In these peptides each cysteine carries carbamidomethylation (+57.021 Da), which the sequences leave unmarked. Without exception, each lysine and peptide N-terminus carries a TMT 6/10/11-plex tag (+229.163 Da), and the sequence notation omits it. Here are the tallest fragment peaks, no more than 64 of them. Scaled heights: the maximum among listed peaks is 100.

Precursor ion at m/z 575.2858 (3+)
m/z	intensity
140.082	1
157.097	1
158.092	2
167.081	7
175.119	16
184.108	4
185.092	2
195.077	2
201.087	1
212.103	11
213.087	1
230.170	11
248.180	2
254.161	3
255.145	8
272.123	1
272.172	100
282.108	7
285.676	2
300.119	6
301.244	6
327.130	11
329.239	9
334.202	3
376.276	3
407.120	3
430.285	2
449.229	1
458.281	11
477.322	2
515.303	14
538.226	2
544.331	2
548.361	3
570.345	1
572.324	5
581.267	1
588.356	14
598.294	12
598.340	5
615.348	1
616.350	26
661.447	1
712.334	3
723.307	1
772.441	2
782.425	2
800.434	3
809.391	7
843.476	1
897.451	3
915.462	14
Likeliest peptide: VEGTPSDPNPNDPR (very strong)
PTMs: only the fixed ones; Molecular formula: C69[13C]4H115N20[15N]O27; Calculated monoisotopic mass: 1722.8376 Da; Precursor mass error: -1.2 ppm; Intensity explained: 89%; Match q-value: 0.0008; Organism: Homo sapiens; Order not shown by the fragments: P5-S6, P10-D12
Peak labels: {"int PS-CO": 157.097, "y_1-NH3": 158.092, "int PS-H2O": 167.081, "y_1": 175.119, "int PN-CO": 184.108, "int PS": 185.092, "int PN": 212.103, "int DP": 213.087, "tag ion": 230.170, "y_2-H2O": 254.161, "y_2-NH3": 255.145, "y_2": 272.172, "int PSD-H2O": 282.108, "int PSD": 300.119, "a_1": 301.244, "int DPN": 327.130, "b_1": 329.239, "a_2": 430.285, "b_2": 458.281, "b_3": 515.303, "int PNPND": 538.226, "y_5-NH3": 581.267, "a_4": 588.356, "y_5": 598.294, "b_4-H2O": 598.340, "b_4": 616.350, "y_6": 712.334, "a_6": 772.441, "b_6-H2O": 782.425, "b_6": 800.434, "y_7": 809.391, "b_7-H2O": 897.451, "b_7": 915.462}

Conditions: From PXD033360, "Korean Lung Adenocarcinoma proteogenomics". The sample was obtained from Homo sapiens. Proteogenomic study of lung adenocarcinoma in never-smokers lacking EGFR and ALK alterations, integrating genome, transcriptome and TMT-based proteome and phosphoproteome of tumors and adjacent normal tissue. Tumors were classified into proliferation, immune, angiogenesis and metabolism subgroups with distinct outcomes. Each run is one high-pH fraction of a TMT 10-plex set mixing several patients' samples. Sample details: material: lung tissue; clinical group: never-smoker lung adenocarcinoma without EGFR or ALK alteration; extract: tryptic peptides, high-pH reversed-phase fraction, global proteome; fraction: 7. The proteins had been digested by trypsin. Which instrument and fragmentation? Q Exactive and HCD.